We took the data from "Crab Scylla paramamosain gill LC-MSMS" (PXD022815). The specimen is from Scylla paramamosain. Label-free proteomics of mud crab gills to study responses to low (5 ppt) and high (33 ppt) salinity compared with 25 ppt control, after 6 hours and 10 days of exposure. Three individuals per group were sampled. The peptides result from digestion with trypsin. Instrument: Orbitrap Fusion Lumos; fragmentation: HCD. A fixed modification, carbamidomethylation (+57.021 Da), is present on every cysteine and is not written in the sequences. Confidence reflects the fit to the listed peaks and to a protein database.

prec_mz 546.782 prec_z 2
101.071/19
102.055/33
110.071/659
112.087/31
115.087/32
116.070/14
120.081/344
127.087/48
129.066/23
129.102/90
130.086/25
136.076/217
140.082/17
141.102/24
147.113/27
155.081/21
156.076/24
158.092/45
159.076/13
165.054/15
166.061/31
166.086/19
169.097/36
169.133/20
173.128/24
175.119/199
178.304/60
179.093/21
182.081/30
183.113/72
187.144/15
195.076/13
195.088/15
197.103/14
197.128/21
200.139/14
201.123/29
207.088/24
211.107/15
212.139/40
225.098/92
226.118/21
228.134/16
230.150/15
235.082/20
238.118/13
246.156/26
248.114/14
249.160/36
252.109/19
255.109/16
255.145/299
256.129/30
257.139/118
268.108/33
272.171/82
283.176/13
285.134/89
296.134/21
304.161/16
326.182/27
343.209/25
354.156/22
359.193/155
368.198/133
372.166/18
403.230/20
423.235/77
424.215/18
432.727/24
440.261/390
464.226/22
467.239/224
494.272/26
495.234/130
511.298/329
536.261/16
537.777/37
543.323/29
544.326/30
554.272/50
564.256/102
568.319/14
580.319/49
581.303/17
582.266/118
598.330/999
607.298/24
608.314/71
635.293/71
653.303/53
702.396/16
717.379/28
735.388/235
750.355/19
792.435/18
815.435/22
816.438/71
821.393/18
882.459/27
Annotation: 175.119: y1+ +R | 272.171: y2+ +P | 343.209: y3+ +A | 440.261: y4+ +P | 653.303: b4+ | 750.355: b5+ +P | 821.393: b6+ +A | 158.092: y1-NH3+ | 255.145: y2-NH3+ | 326.182: y3-NH3+ | 423.235: y4-NH3+ | 635.293: b4-H2O+ | 537.777: prec-H2O++ | 110.071: Imm-H | 112.087: Imm-R-NH3
Ranked matches:
* (carb)-HRRCPAPR (confidence 90%)
Mods: carbamylation on the N-terminus; Formula: C43H73N21O11S; Calculated mass: 1091.5519 Da; Share of listed intensity explained: 28%; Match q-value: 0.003; Protein match: CUE domain-containing protein (O3P69_009376, A0AAW0SU33); Position in protein: 173-180; Measured neutral mass: 1091.549 Da; Stretches of unproven order: H1-C4